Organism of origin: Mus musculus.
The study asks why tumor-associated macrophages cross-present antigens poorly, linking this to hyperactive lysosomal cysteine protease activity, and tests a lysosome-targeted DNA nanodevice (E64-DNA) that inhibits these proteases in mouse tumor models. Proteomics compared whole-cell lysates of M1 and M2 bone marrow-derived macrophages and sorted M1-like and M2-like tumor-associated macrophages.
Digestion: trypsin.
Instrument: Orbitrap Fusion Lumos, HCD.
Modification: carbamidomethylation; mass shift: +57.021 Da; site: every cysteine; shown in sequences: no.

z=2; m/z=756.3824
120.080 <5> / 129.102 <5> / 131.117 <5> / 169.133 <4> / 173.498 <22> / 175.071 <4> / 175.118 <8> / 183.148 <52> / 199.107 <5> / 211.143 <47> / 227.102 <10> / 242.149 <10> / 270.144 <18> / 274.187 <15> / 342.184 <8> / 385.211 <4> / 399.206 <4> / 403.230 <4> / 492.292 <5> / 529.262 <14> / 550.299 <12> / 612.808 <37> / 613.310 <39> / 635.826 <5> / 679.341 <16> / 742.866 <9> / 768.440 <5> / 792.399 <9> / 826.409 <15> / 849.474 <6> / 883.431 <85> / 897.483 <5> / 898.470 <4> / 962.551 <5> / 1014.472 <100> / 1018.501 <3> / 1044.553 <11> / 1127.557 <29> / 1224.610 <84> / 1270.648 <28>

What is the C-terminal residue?
Arginine, written R.

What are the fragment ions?
175.12 -> y1, 274.19 -> y2, 403.23 -> y3, 550.30 -> y4, 679.34 -> y5, 826.41 -> y6, 883.43 -> y7, 1014.47 -> y8, 1127.56 -> y9, 1224.61 -> y10, 612.81 -> y10++, 175.07 -> b2, 385.21 -> b4, 270.14 -> b3-H2O, 183.15 -> internal-IP-CO, 211.14 -> internal-IP, 342.18 -> internal-PLM, 399.21 -> internal-PLMG, 120.08 -> Imm-F, 613.31 -> y10++ M+1

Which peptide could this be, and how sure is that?
SSIPLMGFEFEVR
Estimated confidence: very high, 99%

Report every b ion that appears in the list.
b2 and b4.

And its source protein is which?
WD repeat and FYVE domain-containing protein 2 (Wdfy2, Q8BUB4), residues 330 to 342.